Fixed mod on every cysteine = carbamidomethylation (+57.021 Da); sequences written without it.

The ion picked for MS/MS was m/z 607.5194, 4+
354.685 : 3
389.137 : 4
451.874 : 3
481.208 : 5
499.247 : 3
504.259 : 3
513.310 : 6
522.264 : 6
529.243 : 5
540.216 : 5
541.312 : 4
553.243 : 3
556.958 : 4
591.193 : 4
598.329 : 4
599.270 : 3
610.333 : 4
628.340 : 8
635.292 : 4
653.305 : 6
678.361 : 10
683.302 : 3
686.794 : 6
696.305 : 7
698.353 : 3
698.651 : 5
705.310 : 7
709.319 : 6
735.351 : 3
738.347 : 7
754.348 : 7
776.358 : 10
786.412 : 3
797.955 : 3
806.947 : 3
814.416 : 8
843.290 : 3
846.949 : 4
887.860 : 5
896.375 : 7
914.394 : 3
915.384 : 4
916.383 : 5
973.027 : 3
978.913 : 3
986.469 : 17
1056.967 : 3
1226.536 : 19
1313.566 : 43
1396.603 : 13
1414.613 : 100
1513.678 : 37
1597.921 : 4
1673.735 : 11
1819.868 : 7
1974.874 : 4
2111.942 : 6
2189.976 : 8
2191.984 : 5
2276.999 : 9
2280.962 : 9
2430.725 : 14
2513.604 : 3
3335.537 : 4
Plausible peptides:
- MSPHSLTCVTSSCWDRPYSR (99%)
Share of listed intensity explained: 54%
Cleavages seen: 11 of 19
Organism: Mus musculus
Stretches of unproven order: M1-P3, S12-D15, P17-R20
Matched peaks: 522.264 is y(4), 678.361 is y(5) +R, 1226.536 is y(9), 1313.566 is y(10) +S, 1414.613 is y(11) +T, 1513.678 is y(12) +V, 1974.874 is y(16), 2111.942 is y(17) +H, 540.216 is b(5), 653.305 is b(6) +L, 754.348 is b(7) +T, 914.394 is b(8) +C, 504.259 is y(4)-H2O, 776.358 is y(6)-NH3, 1396.603 is y(11)-H2O, 2191.984 is y(18)-NH3, 635.292 is b(6)-H2O, 896.375 is b(8)-H2O

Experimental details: Biological source: Mus musculus. Sample conditions: material: sperm from caudal epididymis; time: 8 weeks old; multiplexed genotypes: Tmem232 knockout and wild type. The digest was prepared with trypsin. The data come from timsTOF Pro. Fragment m/z values are singly charged equivalents where a charge could be assigned, and as recorded otherwise.